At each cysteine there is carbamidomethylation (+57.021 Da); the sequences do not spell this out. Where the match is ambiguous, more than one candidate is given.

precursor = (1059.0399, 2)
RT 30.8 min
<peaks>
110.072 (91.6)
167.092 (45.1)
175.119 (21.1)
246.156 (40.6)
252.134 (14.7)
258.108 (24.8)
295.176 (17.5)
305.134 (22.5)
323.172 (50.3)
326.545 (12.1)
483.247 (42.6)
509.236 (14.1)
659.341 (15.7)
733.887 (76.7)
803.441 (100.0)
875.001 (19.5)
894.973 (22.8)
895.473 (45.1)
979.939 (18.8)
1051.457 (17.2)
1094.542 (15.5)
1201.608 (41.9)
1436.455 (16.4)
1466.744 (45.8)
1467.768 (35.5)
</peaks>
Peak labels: y9 (803.441), y13 (1201.608), y16 (1466.744), y16^2 (733.887), y20^2 (894.973), b3 (258.108), internal PGP (252.134), internal APGP (323.172), y20^2 isotope (895.473)
Rank 1: GEAAPGPAPPAPEATPPPASAAGK[Label:13C(6)15N(2)]
Confidence: weak

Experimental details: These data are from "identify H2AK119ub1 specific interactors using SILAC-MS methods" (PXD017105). The sample comes from Homo sapiens. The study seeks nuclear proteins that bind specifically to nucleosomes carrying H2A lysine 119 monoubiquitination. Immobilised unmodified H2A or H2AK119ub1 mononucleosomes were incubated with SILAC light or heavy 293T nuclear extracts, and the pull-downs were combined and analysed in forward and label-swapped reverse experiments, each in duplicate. Experimental condition: strain: HEK293T; material: nuclear extract pull-down; extract: mononucleosome pull-down, in-gel digest; bait: H2AK119ub1 mononucleosome and unmodified H2A mononucleosome mixed. Proteins were proteolysed with trypsin. The measurements used Q Exactive as the mass spectrometer and HCD for fragmentation.